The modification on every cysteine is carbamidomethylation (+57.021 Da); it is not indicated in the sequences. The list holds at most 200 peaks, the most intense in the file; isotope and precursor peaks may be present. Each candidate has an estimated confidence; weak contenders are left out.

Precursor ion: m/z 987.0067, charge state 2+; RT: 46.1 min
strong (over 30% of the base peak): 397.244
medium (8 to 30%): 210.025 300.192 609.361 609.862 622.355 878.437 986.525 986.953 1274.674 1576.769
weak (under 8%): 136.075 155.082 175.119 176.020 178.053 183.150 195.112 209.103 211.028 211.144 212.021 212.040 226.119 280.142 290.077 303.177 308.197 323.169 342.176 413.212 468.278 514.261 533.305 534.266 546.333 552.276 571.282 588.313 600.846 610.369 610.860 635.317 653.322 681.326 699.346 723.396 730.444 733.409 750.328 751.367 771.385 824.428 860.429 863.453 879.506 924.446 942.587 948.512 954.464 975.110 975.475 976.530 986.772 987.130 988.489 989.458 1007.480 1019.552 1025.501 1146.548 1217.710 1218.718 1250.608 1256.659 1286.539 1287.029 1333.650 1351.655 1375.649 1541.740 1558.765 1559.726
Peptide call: GAAAAATGQPGTAPAGTPGAPPLA - probable
Mods: none | Molecular formula: C85H137N25O29 | Theoretical neutral mass: 1972.0014 Da | Error: -1.3 ppm | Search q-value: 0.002 | Protein: Transcription intermediary factor 1-beta (TRIM28, Q13263) | Specificity: one end was not made by the enzyme
Fragment ions: {"300.192": "y3", "397.244": "y4", "468.278": "y5", "622.355": "y7", "723.396": "y8", "948.512": "y11", "1019.552": "y12", "1274.674": "y15", "342.176": "b5", "413.212": "b6", "514.261": "b7", "571.282": "b8", "699.346": "b9", "954.464": "b12", "1025.501": "b13", "1250.608": "b16", "1351.655": "b17", "1576.769": "b20", "1256.659": "y15-H2O", "681.326": "b9-H2O", "1007.480": "b13-H2O", "1333.650": "b17-H2O", "1558.765": "b20-H2O", "1559.726": "b20-NH3", "155.082": "internal PG", "183.150": "internal PL-CO", "195.112": "internal PP", "211.144": "internal PL", "226.119": "internal QP", "308.197": "internal PPL", "323.169": "internal PGAP", "533.305": "internal PGAPPL"}

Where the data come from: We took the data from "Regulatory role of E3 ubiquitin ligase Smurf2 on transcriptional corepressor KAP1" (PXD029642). Taxon: Homo sapiens. Recorded for this sample: strain: HEK293T; material: cells; genotype: FLAG-KAP1 overexpression. Digestion of the proteins employed trypsin. The measurements used Q Exactive as the mass spectrometer and HCD for fragmentation.